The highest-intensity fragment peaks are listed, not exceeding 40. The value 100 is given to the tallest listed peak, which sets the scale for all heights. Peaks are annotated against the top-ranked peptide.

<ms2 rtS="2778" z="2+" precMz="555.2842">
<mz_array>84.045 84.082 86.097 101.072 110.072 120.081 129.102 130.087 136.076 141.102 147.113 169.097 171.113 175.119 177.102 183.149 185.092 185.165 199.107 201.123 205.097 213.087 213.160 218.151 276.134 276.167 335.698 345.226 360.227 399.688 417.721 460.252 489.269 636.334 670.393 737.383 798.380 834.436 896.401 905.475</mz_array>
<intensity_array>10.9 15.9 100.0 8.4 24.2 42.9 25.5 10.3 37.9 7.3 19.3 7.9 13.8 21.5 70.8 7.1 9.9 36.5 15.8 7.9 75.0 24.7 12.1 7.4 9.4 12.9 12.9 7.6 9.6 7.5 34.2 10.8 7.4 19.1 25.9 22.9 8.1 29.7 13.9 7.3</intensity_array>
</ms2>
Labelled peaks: 205.097 is b2; 177.102 is a2; 120.081 is immonium F; 417.721 is y8++; 834.436 is y8; 129.102 is y1-H2O; 737.383 is y7; 147.113 is y1; 636.334 is y6; 84.082 is immonium K-NH3; 199.107 is int. PT; 171.113 is int. PT-CO; 84.045 is immonium E-H2O; 130.087 is y1-NH3; 360.227 is y4; 276.134 is b3; 169.097 is int. AP; 201.123 is y2-NH3; 489.269 is y5; 218.151 is y2; 141.102 is int. AP-CO; 905.475 is y9
Peptide call: GFAPTFEAAAK
Reliability: 99%
Alternative assignments: nothing close
PTMs: none
Formula: C52H76N12O15
Theoretical neutral mass: 1108.5553 Da
Precursor mass error: -1.3 ppm
Intensity explained: 55%
Backbone bonds with an ion: 8 of 10
Measured neutral mass: 1108.554 Da
Residues the ladder does not order: G1-F2

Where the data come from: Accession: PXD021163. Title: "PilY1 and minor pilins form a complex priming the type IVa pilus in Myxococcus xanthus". The analysed material came from Myxococcus xanthus DK 1622. Sample details: strain: DK1622 derivative. Proteolytic enzyme: trypsin. What were the spectra measured on? Q Exactive.